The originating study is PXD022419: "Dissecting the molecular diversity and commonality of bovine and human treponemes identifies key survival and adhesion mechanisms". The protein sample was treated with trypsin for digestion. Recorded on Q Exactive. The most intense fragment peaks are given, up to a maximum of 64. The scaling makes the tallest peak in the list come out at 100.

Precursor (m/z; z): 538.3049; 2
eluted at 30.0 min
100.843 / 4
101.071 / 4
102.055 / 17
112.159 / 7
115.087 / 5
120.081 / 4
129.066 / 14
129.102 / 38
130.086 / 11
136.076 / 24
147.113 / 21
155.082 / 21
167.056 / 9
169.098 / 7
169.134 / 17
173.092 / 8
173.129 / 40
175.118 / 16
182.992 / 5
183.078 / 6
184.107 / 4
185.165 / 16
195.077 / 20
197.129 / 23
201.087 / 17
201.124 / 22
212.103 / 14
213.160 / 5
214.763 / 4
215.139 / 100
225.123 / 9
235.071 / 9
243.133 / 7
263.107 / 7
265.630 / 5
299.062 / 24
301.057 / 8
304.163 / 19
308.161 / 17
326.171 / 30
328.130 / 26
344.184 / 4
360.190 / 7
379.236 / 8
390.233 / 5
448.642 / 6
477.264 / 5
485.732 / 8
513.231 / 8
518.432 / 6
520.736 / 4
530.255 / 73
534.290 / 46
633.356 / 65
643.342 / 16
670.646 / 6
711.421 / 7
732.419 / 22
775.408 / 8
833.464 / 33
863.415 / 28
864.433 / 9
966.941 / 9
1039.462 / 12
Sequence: EITVVGSSGVK
Certainty: 99%
Modifications: none
Elemental formula: C46H82N12O17
Theoretical neutral mass: 1074.5921 Da
Intensity explained: 39%
Bonds covered: 7 of 10
From protein: Pyridine nucleotide-disulfide oxidoreductase (TPE_2252, S6A4S5)
Residues: 99-109
Labelled peaks:
| m/z | ion |
|---|---|
| 102.055 | a1 |
| 129.102 | y1-H2O |
| 130.086 | y1-NH3 |
| 147.113 | y1 |
| 215.139 | a2 |
| 225.123 | b2-H2O |
| 243.133 | b2 |
| 326.171 | b3-H2O |
| 344.184 | b3 |
| 390.233 | y4 |
| 477.264 | y5 |
| 534.290 | y6 |
| 633.356 | y7 |
| 732.419 | y8 |
| 833.464 | y9 |